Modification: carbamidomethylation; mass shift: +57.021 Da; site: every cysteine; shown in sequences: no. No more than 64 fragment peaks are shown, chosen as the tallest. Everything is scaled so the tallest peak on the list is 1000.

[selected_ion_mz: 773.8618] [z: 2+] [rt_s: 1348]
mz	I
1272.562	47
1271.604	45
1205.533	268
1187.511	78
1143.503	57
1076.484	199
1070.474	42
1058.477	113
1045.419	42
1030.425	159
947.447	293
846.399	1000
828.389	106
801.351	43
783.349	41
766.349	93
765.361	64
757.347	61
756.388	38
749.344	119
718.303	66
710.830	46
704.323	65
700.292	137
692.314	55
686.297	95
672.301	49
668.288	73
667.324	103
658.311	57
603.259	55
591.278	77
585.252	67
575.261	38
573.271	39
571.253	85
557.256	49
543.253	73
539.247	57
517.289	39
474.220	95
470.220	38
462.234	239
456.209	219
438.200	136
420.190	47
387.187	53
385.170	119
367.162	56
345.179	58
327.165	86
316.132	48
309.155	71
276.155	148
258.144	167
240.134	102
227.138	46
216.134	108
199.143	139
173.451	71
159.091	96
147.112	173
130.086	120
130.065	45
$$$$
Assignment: (ac)-ALENCREDLQEK
Assignment confidence: fairly high
PTMs: acetylation on the N-terminus
Chemical formula: C62H103N19O25S
Mass error: -0.2 ppm
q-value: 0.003
Protein match: Carbonyl reductase [NADPH] 3 (Cbr3, Q8K354)
Position in protein: 146-157
Protein's organism: Mus musculus
Precursor neutral mass: 1545.709 Da
Order not fixed by the main ion series: A1-L2, E3-N4, C5-D8
Assigned peaks: 147.11 -> y1; 276.16 -> y2; 517.29 -> y4; 539.25 -> y8^2; 227.14 -> b2; 470.22 -> b4; 1030.43 -> b8; 1143.50 -> b9; 130.09 -> y1-NH3; 258.14 -> y2-H2O; 387.19 -> y3-NH3; 385.17 -> b6-NH3^2; 199.14 -> a2; 765.36 -> parent-NH3^2

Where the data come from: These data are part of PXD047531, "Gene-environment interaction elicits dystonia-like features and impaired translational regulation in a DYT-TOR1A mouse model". The origin of the sample is Mus musculus. Sample details: material: cerebral cortex; treatment: naive (no nerve injury); fraction: 5. The protease used was trypsin. Measured on Orbitrap Fusion (HCD).